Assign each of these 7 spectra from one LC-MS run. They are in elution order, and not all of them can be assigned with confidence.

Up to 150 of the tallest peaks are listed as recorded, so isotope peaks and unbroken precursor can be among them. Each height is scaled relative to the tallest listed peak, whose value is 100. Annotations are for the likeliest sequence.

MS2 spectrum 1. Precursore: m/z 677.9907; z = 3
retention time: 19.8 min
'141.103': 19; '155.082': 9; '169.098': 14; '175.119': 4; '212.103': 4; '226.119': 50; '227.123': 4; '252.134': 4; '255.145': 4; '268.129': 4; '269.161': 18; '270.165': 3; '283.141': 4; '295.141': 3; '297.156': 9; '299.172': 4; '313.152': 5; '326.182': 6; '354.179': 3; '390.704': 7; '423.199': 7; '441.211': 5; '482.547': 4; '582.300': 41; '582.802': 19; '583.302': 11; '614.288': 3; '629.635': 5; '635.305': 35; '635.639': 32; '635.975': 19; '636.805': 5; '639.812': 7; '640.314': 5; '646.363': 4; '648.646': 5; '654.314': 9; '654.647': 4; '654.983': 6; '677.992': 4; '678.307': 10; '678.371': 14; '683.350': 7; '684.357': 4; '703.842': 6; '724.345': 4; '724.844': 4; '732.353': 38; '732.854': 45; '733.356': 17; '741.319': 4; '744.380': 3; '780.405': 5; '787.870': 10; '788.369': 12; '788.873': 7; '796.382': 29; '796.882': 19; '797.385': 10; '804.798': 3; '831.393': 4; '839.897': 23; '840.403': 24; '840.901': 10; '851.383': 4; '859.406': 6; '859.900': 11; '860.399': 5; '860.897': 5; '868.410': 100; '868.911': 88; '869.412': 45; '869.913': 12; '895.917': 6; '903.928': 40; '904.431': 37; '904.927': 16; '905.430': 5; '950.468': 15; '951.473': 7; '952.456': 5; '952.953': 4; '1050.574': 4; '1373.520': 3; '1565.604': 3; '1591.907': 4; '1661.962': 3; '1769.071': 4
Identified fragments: no ion series assigned
ID: unidentified
Measured neutral mass: 2030.950 Da

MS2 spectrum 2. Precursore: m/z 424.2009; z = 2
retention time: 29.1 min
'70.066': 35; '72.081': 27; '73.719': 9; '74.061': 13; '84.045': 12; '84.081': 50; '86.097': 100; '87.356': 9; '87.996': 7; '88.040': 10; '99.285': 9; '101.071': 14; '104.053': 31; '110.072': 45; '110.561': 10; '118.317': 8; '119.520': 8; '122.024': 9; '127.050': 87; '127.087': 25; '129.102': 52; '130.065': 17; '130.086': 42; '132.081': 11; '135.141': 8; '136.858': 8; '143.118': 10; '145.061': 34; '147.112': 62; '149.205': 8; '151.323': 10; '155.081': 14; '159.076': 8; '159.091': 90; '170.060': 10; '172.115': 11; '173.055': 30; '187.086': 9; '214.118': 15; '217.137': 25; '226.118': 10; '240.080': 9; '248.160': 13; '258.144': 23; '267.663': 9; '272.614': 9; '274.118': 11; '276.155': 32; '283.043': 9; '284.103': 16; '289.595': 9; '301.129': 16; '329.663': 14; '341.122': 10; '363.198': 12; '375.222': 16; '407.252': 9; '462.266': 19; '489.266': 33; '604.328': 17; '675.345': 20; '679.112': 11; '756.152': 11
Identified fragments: 147.112 y1+ +K; 276.155 y2+ +E; 375.222 y3+ +V; 489.266 y4+ +N; 675.345 y5+ +W; 173.055 b2+ +GD; 129.102 y1-H2O+; 130.086 y1-NH3+; 258.144 y2-H2O+; 329.663 y5-NH3++; 341.122 b3-H2O+; 145.061 a2+; 72.081 V immonium; 84.045 E-H2O immonium; 84.081 K-NH3 immonium; 88.040 D immonium; 159.091 W immonium
ID: GDWNVEK
Estimated confidence: 0.90
Formula: C37H54N10O13
Precursor error: +0.1 ppm
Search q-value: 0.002
Measured neutral mass: 846.387 Da
Residues the ladder does not order: G1-D2

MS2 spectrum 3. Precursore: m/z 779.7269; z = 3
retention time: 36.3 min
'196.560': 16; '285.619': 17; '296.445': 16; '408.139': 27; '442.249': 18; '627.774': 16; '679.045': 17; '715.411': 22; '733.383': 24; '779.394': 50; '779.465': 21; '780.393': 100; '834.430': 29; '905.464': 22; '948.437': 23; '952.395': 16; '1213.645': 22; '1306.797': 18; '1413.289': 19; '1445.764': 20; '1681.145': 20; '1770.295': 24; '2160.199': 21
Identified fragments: no ion series assigned
ID: none found
Measured neutral mass: 2336.159 Da

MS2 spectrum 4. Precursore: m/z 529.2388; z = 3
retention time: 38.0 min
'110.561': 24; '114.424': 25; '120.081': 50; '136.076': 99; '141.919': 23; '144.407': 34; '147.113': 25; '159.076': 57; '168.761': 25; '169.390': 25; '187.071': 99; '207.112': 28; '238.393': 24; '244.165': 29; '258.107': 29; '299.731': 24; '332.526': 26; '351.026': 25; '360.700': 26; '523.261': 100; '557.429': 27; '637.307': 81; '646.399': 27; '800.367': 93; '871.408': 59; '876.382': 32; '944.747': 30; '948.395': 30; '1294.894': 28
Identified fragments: no ion series assigned
ID: unknown
Measured neutral mass: 1584.695 Da

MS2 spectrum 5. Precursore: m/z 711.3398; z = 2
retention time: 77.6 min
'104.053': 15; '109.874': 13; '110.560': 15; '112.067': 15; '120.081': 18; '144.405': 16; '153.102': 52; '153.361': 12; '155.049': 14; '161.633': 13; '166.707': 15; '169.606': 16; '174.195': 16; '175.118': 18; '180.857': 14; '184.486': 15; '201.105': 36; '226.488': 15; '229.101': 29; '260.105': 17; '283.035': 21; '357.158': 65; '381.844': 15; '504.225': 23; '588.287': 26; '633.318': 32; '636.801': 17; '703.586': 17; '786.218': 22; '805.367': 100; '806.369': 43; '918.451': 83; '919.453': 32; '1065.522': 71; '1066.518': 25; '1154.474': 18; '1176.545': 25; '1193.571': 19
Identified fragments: no ion series assigned
ID: unidentified
Measured neutral mass: 1420.665 Da

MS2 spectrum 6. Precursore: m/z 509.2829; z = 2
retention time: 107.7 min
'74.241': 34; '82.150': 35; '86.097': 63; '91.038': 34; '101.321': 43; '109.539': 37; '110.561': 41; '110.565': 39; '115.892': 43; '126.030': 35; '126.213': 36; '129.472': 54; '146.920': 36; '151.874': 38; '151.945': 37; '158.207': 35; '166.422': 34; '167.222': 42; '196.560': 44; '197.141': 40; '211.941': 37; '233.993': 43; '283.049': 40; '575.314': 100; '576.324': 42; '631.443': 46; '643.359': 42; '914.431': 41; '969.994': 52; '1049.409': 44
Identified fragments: no ion series assigned
ID: unassigned
Measured neutral mass: 1016.551 Da

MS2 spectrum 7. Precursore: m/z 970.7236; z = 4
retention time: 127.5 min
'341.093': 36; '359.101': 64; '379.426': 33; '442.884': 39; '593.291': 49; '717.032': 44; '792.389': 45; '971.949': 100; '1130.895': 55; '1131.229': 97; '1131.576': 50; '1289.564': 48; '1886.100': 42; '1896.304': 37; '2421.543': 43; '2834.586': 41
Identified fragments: 593.291 y5+; 792.389 y7+ +AQ; 1130.895 y30+++; 1289.564 b12+; 359.101 b3-H2O+; 1131.229 y30+++ M+1
ID: ESC(cam)LGTTRPATDYPLVTLNEDRNILEEAQGYEPK
Estimated confidence: 0.60
Could also be: other (0.40)
Measured neutral mass: 3878.865 Da

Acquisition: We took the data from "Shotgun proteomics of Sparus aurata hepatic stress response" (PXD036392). The sample derives from Sparus aurata. Recorded for this sample: material: liver; trial: net handling; time: 45 days. Protease for the digest: trypsin. The instrument was Q Exactive.